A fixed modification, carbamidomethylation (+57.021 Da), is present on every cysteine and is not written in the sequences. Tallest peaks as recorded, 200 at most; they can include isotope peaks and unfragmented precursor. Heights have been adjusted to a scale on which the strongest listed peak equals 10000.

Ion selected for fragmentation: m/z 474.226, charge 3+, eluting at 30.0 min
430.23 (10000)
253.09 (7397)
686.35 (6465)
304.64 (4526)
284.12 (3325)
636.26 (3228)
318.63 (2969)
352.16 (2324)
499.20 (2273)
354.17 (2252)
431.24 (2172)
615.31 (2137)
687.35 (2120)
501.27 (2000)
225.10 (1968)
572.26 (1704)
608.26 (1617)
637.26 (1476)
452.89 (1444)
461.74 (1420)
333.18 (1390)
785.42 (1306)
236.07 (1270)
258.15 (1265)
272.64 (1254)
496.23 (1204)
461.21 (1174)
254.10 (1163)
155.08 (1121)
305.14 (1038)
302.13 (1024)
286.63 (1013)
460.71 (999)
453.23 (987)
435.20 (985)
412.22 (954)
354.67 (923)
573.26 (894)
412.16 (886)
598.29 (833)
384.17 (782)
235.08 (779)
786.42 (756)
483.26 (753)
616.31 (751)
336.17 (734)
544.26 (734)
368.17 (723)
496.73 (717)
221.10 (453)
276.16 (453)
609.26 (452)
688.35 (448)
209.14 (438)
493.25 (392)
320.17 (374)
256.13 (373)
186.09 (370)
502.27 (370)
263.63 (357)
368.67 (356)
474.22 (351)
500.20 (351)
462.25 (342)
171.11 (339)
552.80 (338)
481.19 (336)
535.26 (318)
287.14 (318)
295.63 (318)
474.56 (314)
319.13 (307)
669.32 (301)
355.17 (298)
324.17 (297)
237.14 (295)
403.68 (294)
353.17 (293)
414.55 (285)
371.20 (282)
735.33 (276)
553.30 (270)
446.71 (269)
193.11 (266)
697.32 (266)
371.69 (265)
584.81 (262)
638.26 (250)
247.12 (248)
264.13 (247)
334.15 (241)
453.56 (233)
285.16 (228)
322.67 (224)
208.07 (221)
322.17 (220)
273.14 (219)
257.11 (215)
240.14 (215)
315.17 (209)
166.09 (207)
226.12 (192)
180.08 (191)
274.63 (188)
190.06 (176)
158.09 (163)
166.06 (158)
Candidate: DHVM(ox)HVANAPGEK (prob. 99%)
Mods: oxidation on M4
Formula: C59H93N19O20S
Intensity explained: 75%
Protein match: Branched-chain amino acid ABC transporter, periplasmic substrate-binding protein (SPO1939, Q5LS31)
Location: 330-342
Protein's organism: Ruegeria pomeroyi
Annotated peaks:
ion	m/z
int PG	155.08
int AN-CO	158.09
int VA	171.11
int AN	186.09
int HV-CO	209.14
a2	225.10
int APG	226.12
b2-H2O	235.08
int HV	237.14
b2	253.09
b2 iso1	254.10
y2-H2O	258.15
y2	276.16
int PGE	284.12
int VAN	285.16
y3-H2O	315.17
b5++	318.63
b5++ iso1	319.13
a3	324.17
y3	333.18
b3-H2O	334.15
b3	352.16
b3 iso1	353.17
int APGE	355.17
b6++	368.17
b6++ iso1	368.67
int HVM(ox)	384.17
b7++	403.68
y4-H2O	412.22
y4	430.23
y4 iso1	431.24
b4-CH4SO	435.20
precursor-CH4SO+++	452.89
precursor-CH4SO+++ iso1	453.23
precursor-CH4SO+++ iso2	453.56
b8++	460.71
y9++	461.74
y9++ iso1	462.25
precursor+++	474.22
precursor+++ iso1	474.56
b4-H2O	481.19
y5-H2O	483.26
b9++	496.23
b9++ iso1	496.73
b4	499.20
b4 iso1	500.20
y5	501.27
y10++	535.26
b5-CH4SO	572.26
b5-CH4SO iso1	573.26
y6-NH3	598.29
a5	608.26
a5 iso1	609.26
y6	615.31
b5	636.26
b5 iso1	637.26
b5 iso2	638.26
y7-NH3	669.32
y7	686.35
y7 iso1	687.35
y7 iso2	688.35
b6	735.33
y8	785.42

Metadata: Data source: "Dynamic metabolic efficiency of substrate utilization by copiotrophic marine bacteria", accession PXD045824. The study covers Alteromonas macleodii and Ruegeria pomeroyi DSS-3. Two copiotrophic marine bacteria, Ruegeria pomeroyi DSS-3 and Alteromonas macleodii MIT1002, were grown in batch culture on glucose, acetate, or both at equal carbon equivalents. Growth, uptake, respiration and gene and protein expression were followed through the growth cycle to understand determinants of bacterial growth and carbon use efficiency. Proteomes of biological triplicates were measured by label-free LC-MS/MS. Conditions of this sample: strain: DSS-3; material: cells; medium: acetate. Proteolytic enzyme: trypsin. Tandem mass spectra were obtained on Orbitrap Fusion.